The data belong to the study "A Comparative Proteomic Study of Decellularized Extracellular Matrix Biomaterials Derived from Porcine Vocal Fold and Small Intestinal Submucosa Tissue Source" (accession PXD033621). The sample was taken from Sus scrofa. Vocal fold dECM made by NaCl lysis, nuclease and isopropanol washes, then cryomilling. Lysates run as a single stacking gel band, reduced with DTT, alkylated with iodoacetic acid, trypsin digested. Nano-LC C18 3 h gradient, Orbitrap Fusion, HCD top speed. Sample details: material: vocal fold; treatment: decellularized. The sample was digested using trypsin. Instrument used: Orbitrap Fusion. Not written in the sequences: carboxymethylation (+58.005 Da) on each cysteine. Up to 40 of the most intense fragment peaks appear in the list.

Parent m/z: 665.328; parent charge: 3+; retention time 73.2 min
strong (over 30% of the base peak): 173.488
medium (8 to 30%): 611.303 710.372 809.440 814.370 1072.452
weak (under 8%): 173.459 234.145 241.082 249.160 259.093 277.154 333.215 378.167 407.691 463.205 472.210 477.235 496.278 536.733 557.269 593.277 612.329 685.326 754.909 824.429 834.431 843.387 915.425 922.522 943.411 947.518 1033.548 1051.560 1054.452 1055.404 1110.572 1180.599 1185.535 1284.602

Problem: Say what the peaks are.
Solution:
ion	m/z
y2 +SK	234.145
y3 +V	333.215
y4 +Y	496.278
y5 +D	611.303
y6 +V	710.372
y7 +V	809.440
y8 +L	922.522
y9 +E	1051.560
y10 +E	1180.599
b5	557.269
b6 +Q	685.326
b7 +E	814.370
b7²⁺	407.691
b8 +E	943.411
b8²⁺	472.210
b9 +E	1072.452
b9²⁺	536.733
b10 +L	1185.535
b10²⁺	593.277
b11 +V	1284.602
y9-H2O	1033.548
b8-H2O²⁺	463.205
b9-H2O	1054.452
b16-H2O²⁺	915.425
int. EE-H2O	241.082
int. EE	259.093
int. VDY	378.167
int. VVDY	477.235

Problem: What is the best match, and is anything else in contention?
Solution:
1. LRGDDQEEELVVDYVSK (99%)

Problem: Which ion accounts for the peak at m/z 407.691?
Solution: The peak at m/z 407.691 belongs to b7²⁺, i.e. the first 7 residues (LRGDDQE), charge 2+.

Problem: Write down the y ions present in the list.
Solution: y2, y3, y4, y5, y6, y7, y8, y9 and y10.

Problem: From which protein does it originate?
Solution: formyltetrahydrofolate dehydrogenase (A0A480RJA2), residues 416 to 432 (not unique: other genes encoding it, 6).